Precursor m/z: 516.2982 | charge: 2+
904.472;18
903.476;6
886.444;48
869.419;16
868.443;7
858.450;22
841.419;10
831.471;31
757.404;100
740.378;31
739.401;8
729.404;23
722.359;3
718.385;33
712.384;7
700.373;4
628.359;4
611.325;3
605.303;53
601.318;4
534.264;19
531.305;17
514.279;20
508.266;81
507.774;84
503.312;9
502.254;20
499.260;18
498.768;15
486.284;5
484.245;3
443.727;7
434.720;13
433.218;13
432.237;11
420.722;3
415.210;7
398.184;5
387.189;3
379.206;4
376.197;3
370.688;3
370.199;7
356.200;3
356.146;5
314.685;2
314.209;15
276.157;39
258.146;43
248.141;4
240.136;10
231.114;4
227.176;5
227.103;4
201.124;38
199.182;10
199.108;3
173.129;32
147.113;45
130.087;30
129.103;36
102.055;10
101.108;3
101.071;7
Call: TVIIATGGSGR
Estimated confidence: 99%
Could also be: none found
Monoisotopic mass: 1030.5771 Da | Precursor mass error: +4.6 ppm | Explained intensity: 22% | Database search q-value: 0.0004
Assigned peaks:
173.129: a_2
201.124: b_2
314.209: b_3
376.197: y_4
415.210: y_5-H2O
433.218: y_5
534.264: y_6
605.303: y_7
700.373: y_8-H2O
718.385: y_8
831.471: y_9
Probable co-eluting peptide: QFRVPEEK (2+), giving y_1 147.113, y_2 276.157, b_3 432.237, y_4 502.254, b_4 531.305, y_5 601.318, b_5 628.359, b_6 757.404, b_7 886.444

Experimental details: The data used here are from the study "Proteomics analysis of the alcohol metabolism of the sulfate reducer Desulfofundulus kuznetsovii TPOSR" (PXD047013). The sample originates from Desulfofundulus sp. TPOSR. Cleaved with trypsin. The instrument was Orbitrap Exploris 480, and the fragmentation method was HCD.